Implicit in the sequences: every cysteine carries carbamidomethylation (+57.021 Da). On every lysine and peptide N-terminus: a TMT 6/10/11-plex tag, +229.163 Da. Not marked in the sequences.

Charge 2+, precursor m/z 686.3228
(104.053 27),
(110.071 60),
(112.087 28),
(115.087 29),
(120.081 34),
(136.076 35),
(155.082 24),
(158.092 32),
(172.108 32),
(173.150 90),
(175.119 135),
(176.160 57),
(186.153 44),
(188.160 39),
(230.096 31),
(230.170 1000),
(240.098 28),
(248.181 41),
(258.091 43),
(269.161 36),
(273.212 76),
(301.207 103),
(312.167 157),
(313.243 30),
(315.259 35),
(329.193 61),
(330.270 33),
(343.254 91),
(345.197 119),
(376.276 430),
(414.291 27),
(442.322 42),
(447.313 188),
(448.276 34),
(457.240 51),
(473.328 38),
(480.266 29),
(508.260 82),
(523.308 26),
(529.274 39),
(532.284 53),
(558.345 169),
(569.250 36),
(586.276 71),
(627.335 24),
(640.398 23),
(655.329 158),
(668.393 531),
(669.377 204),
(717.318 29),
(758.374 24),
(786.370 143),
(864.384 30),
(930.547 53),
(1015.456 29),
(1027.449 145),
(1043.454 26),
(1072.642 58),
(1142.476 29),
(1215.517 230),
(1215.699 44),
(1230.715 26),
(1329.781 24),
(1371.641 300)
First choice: DYFMPCPGR
Reliability: almost certain, 99%
Close rivals: n/a
Chemical formula: C58[13C]4H91N14[15N]O16S2; Calculated monoisotopic mass: 1370.6314 Da; Precursor error: -0.3 ppm; Matched intensity: 46%; Bonds covered: 6 of 8; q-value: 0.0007; Source protein: Hemopexin (HPX, P02790); Precursor neutral mass: 1370.631 Da; Residues whose order the peaks leave open: P5-C6, P7-G8
Peaks accounted for: immonium M = 104.053, immonium R-NH3 = 112.087, immonium F = 120.081, immonium Y = 136.076, y1-NH3 = 158.092, y1 = 175.119, cleaved tag = 230.170, y3-NH3 = 312.167, y3 = 329.193, b1 = 345.197, a2 = 480.266, b2 = 508.260, y5-NH3 = 569.250, y5 = 586.276, a3 = 627.335, b3 = 655.329, y6 = 717.318, a4 = 758.374, b4 = 786.370, y7 = 864.384, a6 = 1015.456, y8 = 1027.449, b6 = 1043.454, parent = 1371.641

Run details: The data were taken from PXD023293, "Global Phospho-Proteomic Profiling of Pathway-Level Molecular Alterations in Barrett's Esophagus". This one is from Homo sapiens. Conditions of this sample: material: esophageal biopsy; multiplexed: Barrett's esophagus, paired adjacent normal and non-Barrett's control biopsies. Proteins were subjected to digestion with trypsin. The instrument was Q Exactive HF-X. Peaks come from MaxQuant's processed lists, in which most multiply charged fragments are given as 1+.